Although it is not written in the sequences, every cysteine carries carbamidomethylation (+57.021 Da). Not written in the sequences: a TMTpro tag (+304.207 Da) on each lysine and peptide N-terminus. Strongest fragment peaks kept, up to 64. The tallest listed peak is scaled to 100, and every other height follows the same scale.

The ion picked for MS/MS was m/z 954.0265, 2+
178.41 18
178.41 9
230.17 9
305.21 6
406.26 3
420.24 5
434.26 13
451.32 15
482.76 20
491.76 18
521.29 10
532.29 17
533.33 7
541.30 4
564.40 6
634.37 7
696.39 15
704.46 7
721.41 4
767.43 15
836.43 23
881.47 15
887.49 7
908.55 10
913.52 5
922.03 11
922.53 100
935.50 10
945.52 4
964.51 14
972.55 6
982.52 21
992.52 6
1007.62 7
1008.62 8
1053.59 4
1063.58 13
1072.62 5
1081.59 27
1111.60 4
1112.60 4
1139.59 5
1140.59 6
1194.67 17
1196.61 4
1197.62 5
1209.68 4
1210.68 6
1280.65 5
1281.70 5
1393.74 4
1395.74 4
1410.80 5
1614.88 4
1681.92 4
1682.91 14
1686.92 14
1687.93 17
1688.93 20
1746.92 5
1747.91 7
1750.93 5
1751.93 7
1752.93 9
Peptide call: ESISDVGFGM(+15.99)LK, 99%
Backbone bonds with an ion: 11 of 11; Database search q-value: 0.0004; Protein match: Alkyldihydroxyacetonephosphate synthase, peroxisomal (AGPS, O00116); Position in protein: 629-640; Order taken from the database: none
Assignments:
- 305.21: cleaved tag
- 406.26: a1
- 434.26: b1
- 451.32: y1
- 521.29: b2
- 564.40: y2
- 634.37: b3
- 704.46: y4-CH4SO
- 721.41: b4
- 836.43: b5
- 908.55: y6-CH4SO
- 922.03: p-CH4SO^2
- 935.50: b6
- 972.55: y6
- 992.52: b7
- 1007.62: y7-CH4SO
- 1008.62: y7-CH4SO isotope
- 1111.60: a8
- 1112.60: a8 isotope
- 1139.59: b8
- 1140.59: b8 isotope
- 1196.61: b9
- 1197.62: b9 isotope
- 1209.68: y9-CH4SO

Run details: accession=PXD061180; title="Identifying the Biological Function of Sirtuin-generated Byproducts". The origin of the sample is Homo sapiens. Sample conditions: strain: HCT116; material: cell lysate; extract: soluble fraction after 48-58 °C heat gradient; multiplexed treatments: water control, O-acetyl-ADP-ribose, ADP-ribose, nicotinamide, NAD, AMP (1 mM each). The sample was digested using trypsin. For these measurements the instrument was Orbitrap Fusion Lumos and fragmentation was done by HCD.